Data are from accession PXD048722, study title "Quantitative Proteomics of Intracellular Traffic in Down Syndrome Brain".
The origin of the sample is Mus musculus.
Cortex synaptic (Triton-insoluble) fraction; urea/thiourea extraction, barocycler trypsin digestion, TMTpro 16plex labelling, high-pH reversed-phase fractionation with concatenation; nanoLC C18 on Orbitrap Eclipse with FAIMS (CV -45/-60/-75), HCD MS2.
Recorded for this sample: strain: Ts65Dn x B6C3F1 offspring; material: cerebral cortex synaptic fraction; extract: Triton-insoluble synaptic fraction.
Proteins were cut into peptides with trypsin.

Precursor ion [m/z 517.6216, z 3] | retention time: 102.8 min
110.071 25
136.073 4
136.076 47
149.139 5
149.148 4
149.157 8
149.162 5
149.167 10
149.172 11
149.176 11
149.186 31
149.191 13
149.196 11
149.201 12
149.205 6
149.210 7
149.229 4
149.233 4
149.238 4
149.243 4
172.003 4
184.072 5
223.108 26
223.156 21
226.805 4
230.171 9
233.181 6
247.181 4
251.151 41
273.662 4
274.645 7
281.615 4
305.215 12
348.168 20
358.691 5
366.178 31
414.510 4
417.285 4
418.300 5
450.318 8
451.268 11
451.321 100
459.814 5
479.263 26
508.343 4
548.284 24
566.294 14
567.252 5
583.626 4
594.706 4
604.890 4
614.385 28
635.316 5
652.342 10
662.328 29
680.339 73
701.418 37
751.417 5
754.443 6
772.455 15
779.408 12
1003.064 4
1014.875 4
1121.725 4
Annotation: 451.321 -> y1 +K(+304.21), 614.385 -> y2 +Y, 701.418 -> y3 +S, 772.455 -> y4 +A, 251.151 -> b2 +HL, 366.178 -> b3 +D, 479.263 -> b4 +L, 566.294 -> b5 +S, 680.339 -> b6 +N, 779.408 -> b7 +V, 754.443 -> y4-H2O, 348.168 -> b3-H2O, 548.284 -> b5-H2O, 274.645 -> b5-H2O(2+), 662.328 -> b6-H2O, 223.156 -> a2, 451.268 -> a4, 652.342 -> a6, 751.417 -> a7, 110.071 -> Imm-H, 136.076 -> Imm-Y, 305.215 -> tag ion
Ranking: {"HLDLSNVASYK(+304.21)": "near certain, 99%"}
Elemental formula: C63[13C]7H112N16[15N]2O21
Calculated mass: 1549.8425 Da
Share of listed intensity explained: 67%
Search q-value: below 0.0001
Protein: Protein kinase C and casein kinase substrate in neurons protein 2 (Pacsin2, Q9WVE8)
Precursor neutral mass: 1549.843 Da